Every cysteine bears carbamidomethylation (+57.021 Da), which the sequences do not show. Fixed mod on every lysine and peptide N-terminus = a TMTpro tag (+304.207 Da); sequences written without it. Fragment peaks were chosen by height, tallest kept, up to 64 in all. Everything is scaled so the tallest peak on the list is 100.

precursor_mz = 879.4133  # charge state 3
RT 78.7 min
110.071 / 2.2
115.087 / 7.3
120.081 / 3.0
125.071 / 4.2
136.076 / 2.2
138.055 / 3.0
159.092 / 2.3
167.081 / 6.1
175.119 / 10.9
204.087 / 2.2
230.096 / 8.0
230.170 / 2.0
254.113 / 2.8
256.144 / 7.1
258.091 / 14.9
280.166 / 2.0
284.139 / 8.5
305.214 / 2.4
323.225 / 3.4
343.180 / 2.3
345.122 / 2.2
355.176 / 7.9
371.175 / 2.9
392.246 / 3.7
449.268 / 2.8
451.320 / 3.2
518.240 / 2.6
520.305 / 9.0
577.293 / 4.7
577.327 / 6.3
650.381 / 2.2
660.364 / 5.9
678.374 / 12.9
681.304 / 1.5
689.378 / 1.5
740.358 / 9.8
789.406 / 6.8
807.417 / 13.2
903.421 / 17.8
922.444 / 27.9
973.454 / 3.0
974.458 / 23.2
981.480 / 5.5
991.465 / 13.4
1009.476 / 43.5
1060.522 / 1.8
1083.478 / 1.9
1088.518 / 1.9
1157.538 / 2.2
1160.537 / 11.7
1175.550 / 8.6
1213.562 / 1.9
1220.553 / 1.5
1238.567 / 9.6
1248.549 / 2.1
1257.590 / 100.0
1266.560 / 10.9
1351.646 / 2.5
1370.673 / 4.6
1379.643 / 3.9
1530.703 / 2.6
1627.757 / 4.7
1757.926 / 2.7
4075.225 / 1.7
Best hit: SGAGTEDSPCIPWAYYSTVDR
ID confidence: 0.99
Modified residues: only the fixed ones
Chemical formula: C109[13C]7H171N27[15N]2O39S
Precursor error: -0.2 ppm
Share of listed intensity explained: 86%
Source protein: Ceruloplasmin (Cp, P13635)
Species: Rattus norvegicus
Measured neutral mass: 2635.218 Da
Residues whose order the peaks leave open: S17-D20
Matched peaks:
m/z 136.08: imm Y
m/z 159.09: imm W
m/z 175.12: y1
m/z 230.10: PC-CO internal
m/z 256.14: PW-CO internal
m/z 258.09: PC internal
m/z 284.14: PW internal
m/z 305.21: intact tag
m/z 345.12: SPC internal
m/z 355.18: PWA internal
m/z 371.18: PCI internal
m/z 392.25: b1
m/z 449.27: b2
m/z 518.24: PWAY internal
m/z 520.31: b3
m/z 577.29: y5
m/z 577.33: b4
m/z 650.38: a5
m/z 660.36: b5-H2O
m/z 678.37: b5
m/z 681.30: PWAYY internal
m/z 740.36: y6
m/z 789.41: b6-H2O
m/z 807.42: b6
m/z 903.42: y7
m/z 922.44: b7
m/z 974.46: y8
m/z 981.48: a8
m/z 991.47: b8-H2O
m/z 1009.48: b8
m/z 1088.52: b9-H2O
m/z 1160.54: y9
m/z 1238.57: a10
m/z 1248.55: b10-H2O
m/z 1257.59: y10
m/z 1266.56: b10
m/z 1351.65: a11
m/z 1370.67: y11
m/z 1379.64: b11
m/z 1530.70: y12
m/z 1627.76: y13

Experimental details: The biological source of the sample is Rattus norvegicus. Conditions of this sample: material: hippocampus; time: aged (70 weeks old at start); tmt mix: ethanol gavage and water gavage rats; fraction: 20. The protease here was trypsin. Instrument used: Q Exactive HF.